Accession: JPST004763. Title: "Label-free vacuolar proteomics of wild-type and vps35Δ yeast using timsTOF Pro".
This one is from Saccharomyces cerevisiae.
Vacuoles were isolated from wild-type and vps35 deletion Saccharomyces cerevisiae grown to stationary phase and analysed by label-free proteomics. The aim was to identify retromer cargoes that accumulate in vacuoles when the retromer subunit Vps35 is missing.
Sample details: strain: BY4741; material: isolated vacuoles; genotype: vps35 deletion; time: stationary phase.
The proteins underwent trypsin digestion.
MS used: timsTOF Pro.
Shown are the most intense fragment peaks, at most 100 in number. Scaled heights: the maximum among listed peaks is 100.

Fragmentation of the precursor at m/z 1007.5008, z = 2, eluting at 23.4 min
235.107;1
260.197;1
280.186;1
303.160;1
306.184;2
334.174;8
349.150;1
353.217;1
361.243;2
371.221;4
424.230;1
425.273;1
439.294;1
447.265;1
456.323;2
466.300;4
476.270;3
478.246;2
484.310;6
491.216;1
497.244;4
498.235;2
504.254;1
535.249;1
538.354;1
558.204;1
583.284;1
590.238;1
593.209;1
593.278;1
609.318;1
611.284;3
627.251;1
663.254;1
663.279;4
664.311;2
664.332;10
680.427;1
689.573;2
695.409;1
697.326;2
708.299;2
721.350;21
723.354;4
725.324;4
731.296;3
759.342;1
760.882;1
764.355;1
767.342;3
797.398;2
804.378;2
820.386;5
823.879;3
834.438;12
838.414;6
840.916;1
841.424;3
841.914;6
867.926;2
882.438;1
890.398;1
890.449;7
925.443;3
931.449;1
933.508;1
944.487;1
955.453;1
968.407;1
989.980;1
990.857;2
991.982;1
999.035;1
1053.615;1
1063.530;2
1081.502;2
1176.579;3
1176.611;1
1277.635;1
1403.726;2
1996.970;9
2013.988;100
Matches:
1. SFVYNNLNEVLGGMDTIK (firm, 99%)
Modifications: none
Chemical formula: C89H140N22O29S
Monoisotopic mass: 2012.9877 Da
Precursor mass error: -0.3 ppm
Share of listed intensity explained: 64%
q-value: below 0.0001
Taxon: Saccharomyces cerevisiae
Measured neutral mass: 2012.987 Da
Annotation:
235.107  b2
260.197  y2
306.184  a3
334.174  b3
361.243  y3
476.270  y4
497.244  b4
583.284  a5
593.278  b5-H2O
611.284  b5
664.332  y6
697.326  a6
708.299  b6-NH3
721.350  y7
725.324  b6
820.386  b7-H2O
834.438  y8
838.414  b7
840.916  y15^2
890.449  y16^2
933.508  y9
955.453  y17-NH3^2
1081.502  b9
1176.579  y11
1403.726  y13
2013.988  precursor